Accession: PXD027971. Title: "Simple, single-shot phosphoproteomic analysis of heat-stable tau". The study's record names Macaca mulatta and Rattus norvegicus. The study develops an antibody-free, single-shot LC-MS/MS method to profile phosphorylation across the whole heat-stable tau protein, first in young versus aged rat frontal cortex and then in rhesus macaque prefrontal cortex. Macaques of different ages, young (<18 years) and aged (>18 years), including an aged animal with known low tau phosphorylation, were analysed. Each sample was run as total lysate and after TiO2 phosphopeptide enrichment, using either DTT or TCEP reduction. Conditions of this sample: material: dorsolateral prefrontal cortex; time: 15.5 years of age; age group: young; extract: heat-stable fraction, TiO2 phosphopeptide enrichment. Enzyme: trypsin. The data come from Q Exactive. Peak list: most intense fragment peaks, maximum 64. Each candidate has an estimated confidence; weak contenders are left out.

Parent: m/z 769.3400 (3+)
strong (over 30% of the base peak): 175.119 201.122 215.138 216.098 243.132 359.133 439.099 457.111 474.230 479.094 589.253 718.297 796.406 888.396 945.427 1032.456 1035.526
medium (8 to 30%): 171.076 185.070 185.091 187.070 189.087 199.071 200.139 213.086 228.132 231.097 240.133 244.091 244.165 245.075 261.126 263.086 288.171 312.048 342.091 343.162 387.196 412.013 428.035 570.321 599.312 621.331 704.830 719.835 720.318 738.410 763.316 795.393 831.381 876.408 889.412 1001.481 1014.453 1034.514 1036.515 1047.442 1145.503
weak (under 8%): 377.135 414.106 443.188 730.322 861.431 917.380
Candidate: DLNKGATSQDDESGGIEDSPDR (confident)
PTMs: none | Chemical formula: C90H144N28O43 | Precursor error: +1.7 ppm | Bond coverage: 12 of 21 | Measured neutral mass: 2304.998 Da | Order taken from the database: D1-N3, K4-A6, T7-D11, P20-D21
Peak identities: y1 175.12 | a2 201.12 | int. GGI 228.13 | b3 343.16 | y3 387.20 | y4 474.23 | y5 589.25 | b6 599.31 | y6 718.30 | y7 831.38 | y8 888.40 | y9 945.43 | y10-H2O 1014.45 | y10 1032.46 | b11 1145.50